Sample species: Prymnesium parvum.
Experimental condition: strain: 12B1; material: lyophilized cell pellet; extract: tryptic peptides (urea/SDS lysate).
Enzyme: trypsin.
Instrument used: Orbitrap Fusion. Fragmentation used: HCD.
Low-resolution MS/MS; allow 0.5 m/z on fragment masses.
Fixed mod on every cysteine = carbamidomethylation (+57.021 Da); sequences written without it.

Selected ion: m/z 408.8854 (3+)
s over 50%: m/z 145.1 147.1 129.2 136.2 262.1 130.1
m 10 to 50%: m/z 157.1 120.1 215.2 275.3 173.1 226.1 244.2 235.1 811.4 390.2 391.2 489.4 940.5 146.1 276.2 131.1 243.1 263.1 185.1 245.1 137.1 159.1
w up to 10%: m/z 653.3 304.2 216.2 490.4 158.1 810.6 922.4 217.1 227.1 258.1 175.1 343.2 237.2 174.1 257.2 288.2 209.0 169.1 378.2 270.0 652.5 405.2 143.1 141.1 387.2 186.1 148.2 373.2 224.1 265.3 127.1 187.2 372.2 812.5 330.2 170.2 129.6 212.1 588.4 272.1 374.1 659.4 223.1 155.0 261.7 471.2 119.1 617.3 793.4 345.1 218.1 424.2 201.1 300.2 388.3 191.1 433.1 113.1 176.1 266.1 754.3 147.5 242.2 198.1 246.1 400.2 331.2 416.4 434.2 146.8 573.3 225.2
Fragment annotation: 129.2 y1-H2O, 136.2 imm. Y, 145.1 a2, 147.1 y1, 173.1 b2, 275.3 y2, 390.2 y3, 489.4 y4, 573.3 b6, 652.5 y5, 810.6 y7, 922.4 y8-NH3 or a9
Rank 1: TAIEGTYVDKK
Confidence in the match: 99%
Mods: none
Cleavages seen: 7 of 10
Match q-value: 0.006
Observed mass: 1223.634 Da
Order not shown by the fragments: T1-A2, I3-E4, G5-T6